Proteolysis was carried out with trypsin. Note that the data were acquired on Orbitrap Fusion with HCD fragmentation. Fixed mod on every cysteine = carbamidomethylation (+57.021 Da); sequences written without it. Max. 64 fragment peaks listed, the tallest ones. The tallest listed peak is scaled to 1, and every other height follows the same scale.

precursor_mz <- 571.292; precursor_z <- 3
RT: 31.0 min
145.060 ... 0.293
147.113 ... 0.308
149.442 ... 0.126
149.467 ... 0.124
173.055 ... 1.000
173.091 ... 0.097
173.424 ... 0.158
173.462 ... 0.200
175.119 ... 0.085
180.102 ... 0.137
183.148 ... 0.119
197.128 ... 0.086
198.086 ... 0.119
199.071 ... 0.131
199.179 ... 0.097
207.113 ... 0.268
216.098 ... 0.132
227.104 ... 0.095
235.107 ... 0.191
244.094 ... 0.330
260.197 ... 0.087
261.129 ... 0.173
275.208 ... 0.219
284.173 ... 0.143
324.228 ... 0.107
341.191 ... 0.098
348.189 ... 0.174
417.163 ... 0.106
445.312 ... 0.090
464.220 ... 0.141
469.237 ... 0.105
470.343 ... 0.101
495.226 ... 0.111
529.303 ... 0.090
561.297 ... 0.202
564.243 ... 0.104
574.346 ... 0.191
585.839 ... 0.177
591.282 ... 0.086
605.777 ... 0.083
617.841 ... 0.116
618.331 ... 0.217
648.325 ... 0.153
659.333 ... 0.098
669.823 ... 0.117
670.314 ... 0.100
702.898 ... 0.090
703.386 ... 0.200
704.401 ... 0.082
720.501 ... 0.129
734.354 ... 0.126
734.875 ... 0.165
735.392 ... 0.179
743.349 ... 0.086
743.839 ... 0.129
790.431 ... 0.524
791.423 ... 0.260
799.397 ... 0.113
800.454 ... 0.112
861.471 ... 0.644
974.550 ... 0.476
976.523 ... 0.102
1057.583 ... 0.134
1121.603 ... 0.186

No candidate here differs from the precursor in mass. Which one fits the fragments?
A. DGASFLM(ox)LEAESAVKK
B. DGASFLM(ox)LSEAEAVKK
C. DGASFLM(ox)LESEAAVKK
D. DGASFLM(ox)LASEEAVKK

Option D. Matched b and y ions per candidate: 12 for A, 13 for B, 12 for C and 15 for D.

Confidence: firm
Peak labels: 147.113 = y1+ +K; 275.208 = y2+ +K; 445.312 = y4+ +AV; 574.346 = y5+ +E; 703.386 = y6+ +E; 790.431 = y7+ +S; 861.471 = y8+ +A; 974.550 = y9+ +L; 1121.603 = y10+ +M(ox); 561.297 = y10++; 617.841 = y11++ +L; 734.875 = y13++ +SF; 173.055 = b2+ +DG; 244.094 = b3+ +A; 591.282 = b6+ +SFL; 1057.583 = y10-CH4SO+; 585.839 = y11-CH4SO++; 145.060 = a2+; 216.098 = a3+; 207.113 = int. SF-CO; 235.107 = int. SF; 261.129 = int. LM(ox); 417.163 = int. ASEE; 495.226 = int. SFLM(ox)